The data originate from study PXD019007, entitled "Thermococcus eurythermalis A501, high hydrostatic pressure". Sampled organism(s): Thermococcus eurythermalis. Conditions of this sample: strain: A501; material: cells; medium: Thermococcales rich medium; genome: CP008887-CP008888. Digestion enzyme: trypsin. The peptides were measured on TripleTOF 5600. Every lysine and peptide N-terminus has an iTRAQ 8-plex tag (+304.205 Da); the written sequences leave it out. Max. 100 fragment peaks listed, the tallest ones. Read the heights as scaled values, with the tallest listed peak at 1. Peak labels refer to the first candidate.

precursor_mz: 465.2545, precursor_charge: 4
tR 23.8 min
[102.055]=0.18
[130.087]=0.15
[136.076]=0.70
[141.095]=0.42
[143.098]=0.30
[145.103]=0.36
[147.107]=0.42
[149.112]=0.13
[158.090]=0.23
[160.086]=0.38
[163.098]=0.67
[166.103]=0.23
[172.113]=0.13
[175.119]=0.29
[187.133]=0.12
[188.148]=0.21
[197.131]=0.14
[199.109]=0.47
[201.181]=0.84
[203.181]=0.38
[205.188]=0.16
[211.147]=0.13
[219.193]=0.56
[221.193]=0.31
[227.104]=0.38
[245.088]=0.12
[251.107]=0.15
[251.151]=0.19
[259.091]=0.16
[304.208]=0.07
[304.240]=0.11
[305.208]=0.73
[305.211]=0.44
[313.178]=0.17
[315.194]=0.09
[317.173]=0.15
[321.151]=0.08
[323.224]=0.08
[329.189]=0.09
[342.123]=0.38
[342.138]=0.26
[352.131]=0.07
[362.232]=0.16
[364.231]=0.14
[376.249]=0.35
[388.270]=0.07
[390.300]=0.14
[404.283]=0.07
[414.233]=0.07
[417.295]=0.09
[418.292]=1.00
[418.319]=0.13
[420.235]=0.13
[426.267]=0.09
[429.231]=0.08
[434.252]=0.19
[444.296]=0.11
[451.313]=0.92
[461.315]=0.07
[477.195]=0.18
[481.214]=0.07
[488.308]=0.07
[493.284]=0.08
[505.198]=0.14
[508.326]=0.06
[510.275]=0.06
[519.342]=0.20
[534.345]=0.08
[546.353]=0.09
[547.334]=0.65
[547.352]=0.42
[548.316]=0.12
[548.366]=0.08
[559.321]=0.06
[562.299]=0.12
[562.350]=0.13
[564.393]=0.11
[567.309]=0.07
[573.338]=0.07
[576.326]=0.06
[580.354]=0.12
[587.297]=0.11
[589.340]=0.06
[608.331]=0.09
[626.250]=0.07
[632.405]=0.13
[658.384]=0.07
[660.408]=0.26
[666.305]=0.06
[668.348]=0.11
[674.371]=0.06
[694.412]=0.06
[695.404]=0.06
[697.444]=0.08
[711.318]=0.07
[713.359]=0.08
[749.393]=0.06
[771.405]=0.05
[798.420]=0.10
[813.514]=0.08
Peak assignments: 451.313 (y1 +K), 580.354 (y2 +E), 429.231 (y4²⁺ +YN), 418.292 (b1 +I), 547.334 (b2 +E), 390.300 (a1), 519.342 (a2), 342.123 (PED internal), 102.055 (imm. E), 136.076 (imm. Y), 305.208 (tag ion)
Top hit: IELPEDYNEK
Match confidence: very strong
Chemical formula: C69[13C]14H132N18[15N]2O27
Calculated mass: 1856.9981 Da
Share of listed intensity explained: 25%
Backbone bonds with an ion: 5 of 9
Protein match: Isoleucine--tRNA ligase (ileS, A0A097QSS4)
Taxon: Thermococcus eurythermalis
Observed mass: 1856.989 Da
Order taken from the database: L3-D6, Y7-N8